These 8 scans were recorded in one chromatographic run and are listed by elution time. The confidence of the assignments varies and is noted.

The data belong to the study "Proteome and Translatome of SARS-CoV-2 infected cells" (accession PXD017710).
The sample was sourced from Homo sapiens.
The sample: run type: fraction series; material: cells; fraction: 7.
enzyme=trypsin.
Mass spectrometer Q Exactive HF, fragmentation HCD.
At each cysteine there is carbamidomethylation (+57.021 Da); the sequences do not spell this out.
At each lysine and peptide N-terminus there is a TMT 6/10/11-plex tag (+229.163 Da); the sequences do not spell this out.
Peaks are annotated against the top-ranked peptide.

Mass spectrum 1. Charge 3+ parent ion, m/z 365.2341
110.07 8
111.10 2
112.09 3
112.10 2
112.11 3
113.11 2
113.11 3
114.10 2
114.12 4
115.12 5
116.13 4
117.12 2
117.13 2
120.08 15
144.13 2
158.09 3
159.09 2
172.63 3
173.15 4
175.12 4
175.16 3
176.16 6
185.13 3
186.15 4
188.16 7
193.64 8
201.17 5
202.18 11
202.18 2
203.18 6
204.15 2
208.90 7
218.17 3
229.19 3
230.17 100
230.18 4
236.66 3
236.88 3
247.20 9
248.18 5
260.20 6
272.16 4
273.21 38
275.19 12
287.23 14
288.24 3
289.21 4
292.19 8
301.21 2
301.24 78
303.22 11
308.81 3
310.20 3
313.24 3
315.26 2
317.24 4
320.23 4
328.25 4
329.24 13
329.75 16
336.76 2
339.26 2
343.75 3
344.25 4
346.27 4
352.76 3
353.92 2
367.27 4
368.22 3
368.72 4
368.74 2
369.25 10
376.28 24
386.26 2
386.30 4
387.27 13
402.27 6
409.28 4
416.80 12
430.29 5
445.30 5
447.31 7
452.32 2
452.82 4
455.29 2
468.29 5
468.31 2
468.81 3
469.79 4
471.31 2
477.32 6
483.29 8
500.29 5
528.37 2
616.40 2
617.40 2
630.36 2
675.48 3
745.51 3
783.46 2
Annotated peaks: no assignments
Best hit: unidentified
Measured neutral mass: 1092.680 Da

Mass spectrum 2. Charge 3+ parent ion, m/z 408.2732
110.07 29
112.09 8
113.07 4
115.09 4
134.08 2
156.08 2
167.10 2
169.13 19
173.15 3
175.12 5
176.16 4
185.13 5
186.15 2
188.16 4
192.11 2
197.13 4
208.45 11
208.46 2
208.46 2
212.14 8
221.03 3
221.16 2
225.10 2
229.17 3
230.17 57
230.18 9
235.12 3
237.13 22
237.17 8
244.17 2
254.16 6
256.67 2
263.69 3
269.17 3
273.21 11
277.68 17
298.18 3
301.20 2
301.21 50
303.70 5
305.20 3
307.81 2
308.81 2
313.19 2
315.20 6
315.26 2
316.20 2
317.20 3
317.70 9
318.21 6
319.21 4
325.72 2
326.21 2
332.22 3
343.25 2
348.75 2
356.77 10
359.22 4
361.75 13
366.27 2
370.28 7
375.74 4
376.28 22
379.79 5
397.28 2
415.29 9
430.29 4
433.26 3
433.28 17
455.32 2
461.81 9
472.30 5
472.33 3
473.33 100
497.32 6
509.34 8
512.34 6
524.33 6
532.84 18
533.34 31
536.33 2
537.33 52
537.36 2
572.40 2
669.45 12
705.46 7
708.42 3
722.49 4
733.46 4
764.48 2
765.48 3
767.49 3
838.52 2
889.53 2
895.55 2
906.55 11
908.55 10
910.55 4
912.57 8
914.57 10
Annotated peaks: y1 at 376.28 | y2 at 473.33 | y2 2+ at 237.17 | y3 at 572.40 | y4 at 669.45 | y6 2+ at 461.81 | b1 at 301.21 | b3 2+ at 277.68 | b4 2+ at 326.21 | b5 2+ at 375.74 | y2-H2O at 455.32 | b3-NH3 at 537.33 | b3-NH3 2+ at 269.17 | b4-H2O 2+ at 317.20 | b4-NH3 2+ at 317.70 | b5-NH3 at 733.46 | a1 at 273.21 | imm. R-NH3 at 112.09 | cleaved tag at 230.17
Best hit: APRPVPK (30%); alternatively LGPPRPK (10%)
Measured neutral mass: 1221.798 Da

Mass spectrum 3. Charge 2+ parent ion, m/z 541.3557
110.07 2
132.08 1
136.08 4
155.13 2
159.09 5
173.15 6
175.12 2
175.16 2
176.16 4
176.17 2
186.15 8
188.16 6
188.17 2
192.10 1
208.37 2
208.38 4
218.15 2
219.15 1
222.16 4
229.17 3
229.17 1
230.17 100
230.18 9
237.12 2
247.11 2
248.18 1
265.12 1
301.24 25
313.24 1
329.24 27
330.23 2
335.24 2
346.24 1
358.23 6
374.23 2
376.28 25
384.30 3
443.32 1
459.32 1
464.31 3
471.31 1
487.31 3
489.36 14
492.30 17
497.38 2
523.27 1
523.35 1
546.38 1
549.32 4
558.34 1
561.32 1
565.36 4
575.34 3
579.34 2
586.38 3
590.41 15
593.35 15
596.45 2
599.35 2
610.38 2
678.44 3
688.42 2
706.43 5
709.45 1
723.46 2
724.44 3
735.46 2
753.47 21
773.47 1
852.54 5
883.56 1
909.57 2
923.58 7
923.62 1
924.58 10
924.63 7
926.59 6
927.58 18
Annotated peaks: no assignments
Best hit: unidentified
Measured neutral mass: 1080.697 Da

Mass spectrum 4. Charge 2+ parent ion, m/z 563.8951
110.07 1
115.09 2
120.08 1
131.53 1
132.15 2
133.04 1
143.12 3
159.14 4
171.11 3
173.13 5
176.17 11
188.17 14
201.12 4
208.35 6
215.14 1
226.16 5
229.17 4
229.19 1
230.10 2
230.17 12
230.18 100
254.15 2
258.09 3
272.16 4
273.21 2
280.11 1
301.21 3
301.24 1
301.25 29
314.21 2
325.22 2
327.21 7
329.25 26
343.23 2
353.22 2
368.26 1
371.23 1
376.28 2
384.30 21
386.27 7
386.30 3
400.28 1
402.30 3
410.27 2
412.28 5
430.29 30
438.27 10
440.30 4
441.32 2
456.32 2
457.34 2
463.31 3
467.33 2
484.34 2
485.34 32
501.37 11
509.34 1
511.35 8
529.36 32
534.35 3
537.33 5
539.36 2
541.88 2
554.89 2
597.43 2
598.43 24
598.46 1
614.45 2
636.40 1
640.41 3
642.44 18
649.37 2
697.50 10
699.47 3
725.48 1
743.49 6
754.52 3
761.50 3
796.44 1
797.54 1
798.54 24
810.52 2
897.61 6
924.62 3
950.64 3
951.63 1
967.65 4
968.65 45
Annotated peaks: no assignments
Best hit: no reliable match
Measured neutral mass: 1125.776 Da

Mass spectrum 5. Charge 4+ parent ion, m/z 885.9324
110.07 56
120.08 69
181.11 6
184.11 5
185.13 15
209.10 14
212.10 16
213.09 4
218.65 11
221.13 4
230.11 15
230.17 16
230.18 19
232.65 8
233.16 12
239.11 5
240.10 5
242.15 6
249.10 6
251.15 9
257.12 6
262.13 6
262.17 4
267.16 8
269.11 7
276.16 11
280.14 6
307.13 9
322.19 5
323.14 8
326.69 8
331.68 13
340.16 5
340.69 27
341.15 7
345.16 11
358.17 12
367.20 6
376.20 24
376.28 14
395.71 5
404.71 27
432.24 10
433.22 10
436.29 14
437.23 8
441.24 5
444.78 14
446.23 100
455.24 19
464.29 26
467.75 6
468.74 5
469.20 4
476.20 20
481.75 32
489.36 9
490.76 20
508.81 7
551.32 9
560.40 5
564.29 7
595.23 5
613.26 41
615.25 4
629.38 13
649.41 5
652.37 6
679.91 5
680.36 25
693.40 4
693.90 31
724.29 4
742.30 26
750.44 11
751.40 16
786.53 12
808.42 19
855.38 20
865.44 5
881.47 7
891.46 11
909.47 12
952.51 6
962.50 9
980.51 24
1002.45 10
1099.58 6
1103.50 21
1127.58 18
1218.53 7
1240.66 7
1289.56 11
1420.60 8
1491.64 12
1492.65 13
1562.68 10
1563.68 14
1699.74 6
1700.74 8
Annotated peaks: no assignments
Best hit: no confident match
Measured neutral mass: 3539.700 Da

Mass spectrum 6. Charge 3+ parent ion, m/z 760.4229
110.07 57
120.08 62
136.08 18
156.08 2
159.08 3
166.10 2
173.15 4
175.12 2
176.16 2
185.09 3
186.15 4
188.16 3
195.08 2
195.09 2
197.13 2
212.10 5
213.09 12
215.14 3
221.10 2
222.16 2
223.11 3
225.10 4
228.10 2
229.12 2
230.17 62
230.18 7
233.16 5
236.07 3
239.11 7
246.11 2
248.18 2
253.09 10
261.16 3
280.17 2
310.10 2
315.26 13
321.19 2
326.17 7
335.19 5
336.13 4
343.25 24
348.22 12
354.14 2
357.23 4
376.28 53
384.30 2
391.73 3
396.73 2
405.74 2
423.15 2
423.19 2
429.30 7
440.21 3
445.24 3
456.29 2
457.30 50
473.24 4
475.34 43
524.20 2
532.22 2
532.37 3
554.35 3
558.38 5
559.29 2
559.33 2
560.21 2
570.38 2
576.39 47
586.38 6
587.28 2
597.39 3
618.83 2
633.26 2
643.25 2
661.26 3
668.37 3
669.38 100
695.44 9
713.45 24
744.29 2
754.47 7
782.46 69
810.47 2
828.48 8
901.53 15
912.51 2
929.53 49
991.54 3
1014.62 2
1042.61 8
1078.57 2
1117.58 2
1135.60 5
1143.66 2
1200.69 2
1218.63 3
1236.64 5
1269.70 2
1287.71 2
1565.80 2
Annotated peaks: no assignments
Best hit: no reliable match
Measured neutral mass: 2278.247 Da

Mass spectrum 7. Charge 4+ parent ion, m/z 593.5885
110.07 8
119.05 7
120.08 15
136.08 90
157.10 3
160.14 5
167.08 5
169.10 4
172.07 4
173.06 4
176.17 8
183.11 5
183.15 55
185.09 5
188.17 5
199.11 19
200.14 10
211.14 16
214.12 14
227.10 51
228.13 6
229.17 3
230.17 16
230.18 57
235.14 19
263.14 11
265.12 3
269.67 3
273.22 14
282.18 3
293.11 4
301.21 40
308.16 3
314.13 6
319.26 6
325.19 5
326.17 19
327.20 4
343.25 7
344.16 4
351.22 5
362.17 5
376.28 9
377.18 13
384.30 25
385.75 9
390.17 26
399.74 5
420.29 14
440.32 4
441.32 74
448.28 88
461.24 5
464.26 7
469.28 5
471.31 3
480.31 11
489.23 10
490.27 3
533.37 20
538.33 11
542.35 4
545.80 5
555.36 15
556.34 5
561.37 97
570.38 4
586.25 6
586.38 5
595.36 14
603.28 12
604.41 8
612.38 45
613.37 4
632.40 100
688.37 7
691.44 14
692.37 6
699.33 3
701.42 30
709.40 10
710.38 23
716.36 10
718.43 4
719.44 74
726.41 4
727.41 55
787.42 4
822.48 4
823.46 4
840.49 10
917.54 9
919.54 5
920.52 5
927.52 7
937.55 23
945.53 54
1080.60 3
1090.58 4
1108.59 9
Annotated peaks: no assignments
Best hit: no peptide assigned
Measured neutral mass: 2370.325 Da

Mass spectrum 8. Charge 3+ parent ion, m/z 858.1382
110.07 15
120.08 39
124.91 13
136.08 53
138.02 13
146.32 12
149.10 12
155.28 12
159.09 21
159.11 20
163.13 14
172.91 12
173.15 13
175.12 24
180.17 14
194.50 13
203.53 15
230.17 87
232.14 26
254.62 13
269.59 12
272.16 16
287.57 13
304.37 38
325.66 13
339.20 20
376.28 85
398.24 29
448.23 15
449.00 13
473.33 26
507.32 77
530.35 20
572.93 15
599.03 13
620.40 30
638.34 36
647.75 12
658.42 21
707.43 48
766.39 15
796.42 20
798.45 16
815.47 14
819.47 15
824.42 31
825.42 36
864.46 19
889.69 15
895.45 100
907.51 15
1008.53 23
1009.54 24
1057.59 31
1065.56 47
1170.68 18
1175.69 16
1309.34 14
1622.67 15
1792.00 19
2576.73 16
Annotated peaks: no assignments
Best hit: no reliable match
Measured neutral mass: 2571.393 Da